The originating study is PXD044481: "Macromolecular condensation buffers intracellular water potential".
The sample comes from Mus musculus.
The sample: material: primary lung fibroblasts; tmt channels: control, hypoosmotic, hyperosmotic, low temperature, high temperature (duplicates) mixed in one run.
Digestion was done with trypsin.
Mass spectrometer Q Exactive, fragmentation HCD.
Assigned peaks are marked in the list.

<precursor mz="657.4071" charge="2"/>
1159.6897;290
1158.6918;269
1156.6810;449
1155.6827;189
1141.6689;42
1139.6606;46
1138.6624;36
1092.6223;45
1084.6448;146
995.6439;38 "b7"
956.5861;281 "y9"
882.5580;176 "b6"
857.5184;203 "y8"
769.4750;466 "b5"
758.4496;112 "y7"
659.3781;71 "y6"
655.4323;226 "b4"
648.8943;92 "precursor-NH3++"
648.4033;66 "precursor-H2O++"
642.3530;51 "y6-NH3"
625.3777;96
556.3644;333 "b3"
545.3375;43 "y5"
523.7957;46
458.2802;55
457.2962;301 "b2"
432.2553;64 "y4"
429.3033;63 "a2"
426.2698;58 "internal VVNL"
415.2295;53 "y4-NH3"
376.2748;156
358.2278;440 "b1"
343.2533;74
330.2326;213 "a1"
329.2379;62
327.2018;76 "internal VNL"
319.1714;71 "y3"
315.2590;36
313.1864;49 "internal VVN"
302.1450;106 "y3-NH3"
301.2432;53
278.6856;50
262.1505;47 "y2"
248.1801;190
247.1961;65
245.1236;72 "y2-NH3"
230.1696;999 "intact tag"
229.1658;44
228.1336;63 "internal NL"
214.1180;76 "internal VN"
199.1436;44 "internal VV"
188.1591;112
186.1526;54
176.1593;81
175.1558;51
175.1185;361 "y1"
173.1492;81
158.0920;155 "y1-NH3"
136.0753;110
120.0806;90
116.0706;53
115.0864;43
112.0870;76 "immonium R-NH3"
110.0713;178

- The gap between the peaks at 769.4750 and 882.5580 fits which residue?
  Here the gap is 113.0830, a match for leucine or isoleucine (L/I) with its residue mass of 113.0841.

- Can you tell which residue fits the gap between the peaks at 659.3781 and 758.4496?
  The difference is 99.0715, which corresponds to valine (V), residue mass 99.0684.

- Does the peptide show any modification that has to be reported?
  Yes, as follows: a TMT 6/10/11-plex tag on the N-terminus.

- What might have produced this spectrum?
  (tmt)-QVVVNLLGSR [firm, 99%]

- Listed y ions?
  y1, y2, y3, y4, y5, y6, y7, y8 and y9.

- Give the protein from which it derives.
  Synaptojanin-2 (Synj2, Q9D2G5), residues 298 to 307.

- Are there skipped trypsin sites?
  No missed cleavages.